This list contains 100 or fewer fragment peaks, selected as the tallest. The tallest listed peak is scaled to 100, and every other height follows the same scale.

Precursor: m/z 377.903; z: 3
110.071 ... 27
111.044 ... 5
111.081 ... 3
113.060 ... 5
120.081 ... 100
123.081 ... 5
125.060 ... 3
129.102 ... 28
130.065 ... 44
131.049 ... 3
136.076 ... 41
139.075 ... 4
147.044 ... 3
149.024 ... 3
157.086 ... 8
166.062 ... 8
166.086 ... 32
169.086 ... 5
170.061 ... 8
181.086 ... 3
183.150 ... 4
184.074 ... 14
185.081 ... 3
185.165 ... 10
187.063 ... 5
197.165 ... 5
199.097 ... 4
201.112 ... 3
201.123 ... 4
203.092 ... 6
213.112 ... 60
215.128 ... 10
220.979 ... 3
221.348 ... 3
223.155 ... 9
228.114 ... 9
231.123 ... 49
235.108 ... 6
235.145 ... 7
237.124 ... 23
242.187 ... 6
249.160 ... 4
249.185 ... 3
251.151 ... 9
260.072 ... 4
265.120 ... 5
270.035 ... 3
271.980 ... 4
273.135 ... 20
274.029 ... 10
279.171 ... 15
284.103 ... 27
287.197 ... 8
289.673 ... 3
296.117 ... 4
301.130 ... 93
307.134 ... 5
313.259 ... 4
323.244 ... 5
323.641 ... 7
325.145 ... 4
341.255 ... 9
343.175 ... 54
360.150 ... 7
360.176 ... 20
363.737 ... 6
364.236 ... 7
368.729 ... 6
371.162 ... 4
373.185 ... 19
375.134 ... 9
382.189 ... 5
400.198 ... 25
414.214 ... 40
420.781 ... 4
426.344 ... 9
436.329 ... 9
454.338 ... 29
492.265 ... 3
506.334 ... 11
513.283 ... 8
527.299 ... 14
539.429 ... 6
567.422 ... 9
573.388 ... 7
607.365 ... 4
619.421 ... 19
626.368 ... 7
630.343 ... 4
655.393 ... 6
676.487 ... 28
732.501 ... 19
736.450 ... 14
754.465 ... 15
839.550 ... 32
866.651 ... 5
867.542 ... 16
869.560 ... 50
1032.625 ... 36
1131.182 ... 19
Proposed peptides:
- VYHILKVLF 0.99
Mods: none
Molecular formula: C58H90N12O11
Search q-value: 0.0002
From protein: Elongator complex protein 1 (ELP1, O95163)
Protein's organism: Homo sapiens
Observed mass: 1130.687 Da
Assigned peaks:
110.07 → H immonium
120.08 → F immonium
136.08 → Y immonium
166.09 → y1
235.15 → a2
279.17 → y2
341.26 → internal-LKV
364.24 → internal-HIL
368.73 → b6-H2O++
382.19 → b3-H2O
400.20 → b3
414.21 → internal-YHI
454.34 → internal-ILKV
506.33 → y4
513.28 → b4
527.30 → internal-YHIL
619.42 → y5
626.37 → b5
732.50 → y6
736.45 → b6-H2O
754.47 → b6
869.56 → y7
1032.63 → y8

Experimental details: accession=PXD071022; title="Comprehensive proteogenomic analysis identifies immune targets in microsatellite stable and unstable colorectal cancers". The biological source of the sample is Homo sapiens. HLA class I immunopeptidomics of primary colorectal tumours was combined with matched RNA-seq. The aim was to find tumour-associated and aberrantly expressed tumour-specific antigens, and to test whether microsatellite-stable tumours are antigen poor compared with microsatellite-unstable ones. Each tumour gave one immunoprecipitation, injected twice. Experimental condition: material: primary tumor tissue (large intestine); clinical group: colorectal adenocarcinoma; extract: HLA class I peptides (W6/32 immunoprecipitation). The workflow contained no protease digestion step. Run on Orbitrap Ascend.